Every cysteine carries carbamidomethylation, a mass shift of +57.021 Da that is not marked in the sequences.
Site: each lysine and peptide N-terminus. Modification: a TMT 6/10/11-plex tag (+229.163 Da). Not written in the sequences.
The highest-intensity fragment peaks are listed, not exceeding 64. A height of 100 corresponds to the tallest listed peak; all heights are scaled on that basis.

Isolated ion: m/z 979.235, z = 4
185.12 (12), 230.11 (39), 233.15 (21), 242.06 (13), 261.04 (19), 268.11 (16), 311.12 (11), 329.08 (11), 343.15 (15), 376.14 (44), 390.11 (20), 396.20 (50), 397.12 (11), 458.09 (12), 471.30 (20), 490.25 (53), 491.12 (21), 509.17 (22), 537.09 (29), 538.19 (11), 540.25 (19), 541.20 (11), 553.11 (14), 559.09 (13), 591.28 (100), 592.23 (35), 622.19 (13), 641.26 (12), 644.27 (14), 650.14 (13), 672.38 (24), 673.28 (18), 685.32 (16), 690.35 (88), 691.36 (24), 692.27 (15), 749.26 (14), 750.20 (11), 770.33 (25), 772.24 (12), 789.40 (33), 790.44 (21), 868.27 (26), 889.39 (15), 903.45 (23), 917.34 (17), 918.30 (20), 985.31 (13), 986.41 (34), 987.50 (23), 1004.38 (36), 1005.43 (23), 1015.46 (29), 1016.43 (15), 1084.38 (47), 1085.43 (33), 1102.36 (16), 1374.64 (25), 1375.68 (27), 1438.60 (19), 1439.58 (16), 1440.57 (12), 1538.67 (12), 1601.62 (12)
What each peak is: -
Leading candidate: not identified

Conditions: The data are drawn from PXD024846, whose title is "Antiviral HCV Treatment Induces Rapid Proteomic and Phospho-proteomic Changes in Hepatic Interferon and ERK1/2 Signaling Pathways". Sample source (organism): Homo sapiens. Recorded for this sample: material: liver biopsy; clinical group: chronic hepatitis C virus infection; treatment: before and after direct-acting antiviral therapy mixed in TMT plex. Which instrument? Orbitrap Fusion. Low-resolution MS/MS; allow 0.5 m/z on fragment masses.